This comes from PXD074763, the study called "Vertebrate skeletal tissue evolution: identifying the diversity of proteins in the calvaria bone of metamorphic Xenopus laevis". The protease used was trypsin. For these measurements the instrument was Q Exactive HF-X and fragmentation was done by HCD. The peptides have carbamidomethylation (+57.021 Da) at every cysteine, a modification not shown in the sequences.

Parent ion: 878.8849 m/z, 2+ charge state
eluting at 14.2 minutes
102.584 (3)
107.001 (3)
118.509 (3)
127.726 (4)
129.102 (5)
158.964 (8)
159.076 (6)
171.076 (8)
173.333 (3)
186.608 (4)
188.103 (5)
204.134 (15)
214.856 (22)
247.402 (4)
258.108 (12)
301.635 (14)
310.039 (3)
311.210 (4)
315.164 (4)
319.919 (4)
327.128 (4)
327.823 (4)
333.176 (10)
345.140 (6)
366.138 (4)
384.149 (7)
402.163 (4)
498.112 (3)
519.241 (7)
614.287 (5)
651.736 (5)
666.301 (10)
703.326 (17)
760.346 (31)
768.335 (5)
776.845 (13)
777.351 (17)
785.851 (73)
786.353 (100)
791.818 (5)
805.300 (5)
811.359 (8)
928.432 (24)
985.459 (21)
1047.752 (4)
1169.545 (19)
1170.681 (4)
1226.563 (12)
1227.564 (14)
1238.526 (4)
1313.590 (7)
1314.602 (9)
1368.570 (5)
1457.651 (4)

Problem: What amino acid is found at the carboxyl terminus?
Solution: Lysine, symbol K.

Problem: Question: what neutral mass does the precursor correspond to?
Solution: It comes to 1755.755 Da, via (m/z − 1.00728) × 2.

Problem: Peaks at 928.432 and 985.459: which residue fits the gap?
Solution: Gap: 57.027 | Match: glycine (G) | Residue mass: 57.021

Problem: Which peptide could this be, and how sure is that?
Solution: GEP(+15.99)GSSGPSGPAGPSGEEGK
Confidence: 90%
Competing matches: none close

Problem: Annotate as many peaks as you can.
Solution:
y2	204.134
y3	333.176
y5	519.241
y7	703.326
y8	760.346
y10	928.432
y11	985.459
y13	1169.545
y14	1226.563
y15	1313.590
y17	1457.651
y18(2+)	785.851
b15	1238.526
y1-H2O	129.102
y3-H2O	315.164
y18-H2O(2+)	776.845
a2	159.076
internal-P(+15.99)G	171.076
internal-P(+15.99)GS	258.108
internal-P(+15.99)GSS	345.140
internal-P(+15.99)GSSG	402.163
y18-H2O(2+) isotope	777.351
y18(2+) isotope	786.353
y14 isotope	1227.564
y15 isotope	1314.602

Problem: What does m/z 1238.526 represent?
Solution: The ion at m/z 1238.526 is b15, corresponding to the first 15 residues (GEPGSSGPSGPAGPS), charge 1+.

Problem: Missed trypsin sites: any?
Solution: No site was missed.

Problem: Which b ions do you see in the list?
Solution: b15.

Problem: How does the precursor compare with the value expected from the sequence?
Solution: The m/z calculates to 878.8847, so the error is +0.3 ppm.